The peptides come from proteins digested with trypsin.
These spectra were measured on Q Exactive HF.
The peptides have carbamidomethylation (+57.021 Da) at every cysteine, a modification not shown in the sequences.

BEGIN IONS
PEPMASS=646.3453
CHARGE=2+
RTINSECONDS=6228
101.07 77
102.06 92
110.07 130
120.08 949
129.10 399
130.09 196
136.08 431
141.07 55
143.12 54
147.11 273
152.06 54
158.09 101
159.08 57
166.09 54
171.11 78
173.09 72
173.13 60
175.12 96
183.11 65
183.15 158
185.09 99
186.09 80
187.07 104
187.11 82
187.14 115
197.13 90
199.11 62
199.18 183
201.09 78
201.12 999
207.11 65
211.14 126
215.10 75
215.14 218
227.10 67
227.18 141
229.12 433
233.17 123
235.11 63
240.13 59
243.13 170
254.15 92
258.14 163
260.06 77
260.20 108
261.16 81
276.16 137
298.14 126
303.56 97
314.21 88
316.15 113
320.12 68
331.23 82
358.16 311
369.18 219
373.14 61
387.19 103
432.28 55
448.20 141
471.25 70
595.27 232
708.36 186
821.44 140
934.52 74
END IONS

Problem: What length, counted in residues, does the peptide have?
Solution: 11 residues in total.

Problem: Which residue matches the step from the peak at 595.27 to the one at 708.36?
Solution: The two peaks differ by 113.09; this matches leucine or isoleucine (L/I), residue mass 113.08.

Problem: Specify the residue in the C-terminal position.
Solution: Lysine, symbol K.

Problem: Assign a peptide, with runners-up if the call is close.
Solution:
  DLEIILFGDEK - 0.99

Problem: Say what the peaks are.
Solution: 102.06: E immonium, 120.08: F immonium, 129.10: y1-H2O, 130.09: y1-NH3, 147.11: y1, 199.18: int II-CO, 201.12: a2, 215.14: int LE-CO, 227.18: int II, 229.12: b2, 233.17: int LF-CO, 243.13: int LE, 258.14: y2-H2O, 261.16: int LF, 276.16: y2, 298.14: y5++, 320.12: int FGD, 358.16: b3, 448.20: y4, 471.25: b4, 595.27: y5, 708.36: y6, 821.44: y7, 934.52: y8

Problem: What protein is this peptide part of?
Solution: phosphate acyltransferase (plsX_3, A0A380DYL4), residues 31 to 41 (other genes whose proteins hold it: 1).

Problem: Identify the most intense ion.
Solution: The signal at m/z 201.12 is annotated a2: the first 2 residues (DL), charge 1+, minus CO.